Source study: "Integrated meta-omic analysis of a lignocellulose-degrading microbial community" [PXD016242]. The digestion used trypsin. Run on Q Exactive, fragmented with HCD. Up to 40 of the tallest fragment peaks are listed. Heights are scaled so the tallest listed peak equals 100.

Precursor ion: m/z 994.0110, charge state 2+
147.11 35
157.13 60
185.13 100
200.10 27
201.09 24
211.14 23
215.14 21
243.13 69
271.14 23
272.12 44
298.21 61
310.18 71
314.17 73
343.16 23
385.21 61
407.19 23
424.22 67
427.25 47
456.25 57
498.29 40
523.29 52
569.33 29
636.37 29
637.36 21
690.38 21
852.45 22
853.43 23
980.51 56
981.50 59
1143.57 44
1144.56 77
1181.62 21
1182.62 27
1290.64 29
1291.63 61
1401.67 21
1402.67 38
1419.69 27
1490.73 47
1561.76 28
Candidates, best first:
1. IGETASFVYNTITGIQSGK at M+1	very low, 20%
2. QVDLLSAEQMRQNAEVR	very low, 5%
Interpreted peaks (first sequence):
* 147.11 = y1
* 690.38 = y7
* 1181.62 = y11
* 1182.62 = y11 iso1